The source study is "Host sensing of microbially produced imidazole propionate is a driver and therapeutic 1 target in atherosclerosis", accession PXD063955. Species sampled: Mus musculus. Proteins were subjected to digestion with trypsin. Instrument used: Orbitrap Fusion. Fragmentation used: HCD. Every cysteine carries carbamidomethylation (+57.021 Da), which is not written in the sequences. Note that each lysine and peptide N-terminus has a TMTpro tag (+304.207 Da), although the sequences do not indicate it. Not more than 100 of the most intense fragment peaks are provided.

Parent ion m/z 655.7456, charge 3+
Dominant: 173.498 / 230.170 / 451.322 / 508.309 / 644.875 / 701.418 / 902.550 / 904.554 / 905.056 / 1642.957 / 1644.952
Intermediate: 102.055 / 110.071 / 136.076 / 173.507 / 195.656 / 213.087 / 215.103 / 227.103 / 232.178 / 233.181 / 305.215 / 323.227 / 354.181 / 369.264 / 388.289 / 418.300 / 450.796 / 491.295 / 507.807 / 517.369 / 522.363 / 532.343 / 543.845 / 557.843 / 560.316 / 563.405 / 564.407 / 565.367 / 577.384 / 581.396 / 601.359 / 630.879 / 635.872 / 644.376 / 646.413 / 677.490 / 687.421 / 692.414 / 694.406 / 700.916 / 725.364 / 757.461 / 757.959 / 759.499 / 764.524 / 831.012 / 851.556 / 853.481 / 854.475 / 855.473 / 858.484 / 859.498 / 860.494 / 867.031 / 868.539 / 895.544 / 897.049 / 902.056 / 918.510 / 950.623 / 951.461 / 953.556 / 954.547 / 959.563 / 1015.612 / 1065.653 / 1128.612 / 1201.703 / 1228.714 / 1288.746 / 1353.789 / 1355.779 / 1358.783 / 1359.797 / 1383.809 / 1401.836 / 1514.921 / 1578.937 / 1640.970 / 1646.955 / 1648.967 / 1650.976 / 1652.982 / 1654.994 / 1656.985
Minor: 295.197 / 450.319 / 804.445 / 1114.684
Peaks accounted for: {"508.309": "b3^2+", "451.322": "y1", "701.418": "b7^2+", "692.414": "b7-H2O^2+", "950.623": "y6", "564.407": "y2", "851.556": "y5", "305.215": "whole tag", "757.959": "b8^2+", "764.524": "y4", "557.843": "b4^2+", "1015.612": "b3", "601.359": "b5^2+", "1228.714": "y8", "369.264": "b1^2+", "136.076": "immonium Y", "1514.921": "b8", "1401.836": "b7", "450.796": "b2^2+", "1201.703": "b5", "1065.653": "y7", "1383.809": "b7-H2O", "1114.684": "b4"}
First choice: KYDVSVTLK - 0.99
PTMs: only the fixed ones; Calculated monoisotopic mass: 1964.2128 Da; Matched intensity: 35%; Cleavages seen: 7 of 8; Source protein: Sodium channel regulatory subunit beta-2 (Scn2b, Q56A07); Position in protein: 107-115; Organism: Mus musculus; Measured neutral mass: 1964.215 Da; Cleavage: one end was not made by the enzyme; Residues whose order the peaks leave open: V6-T7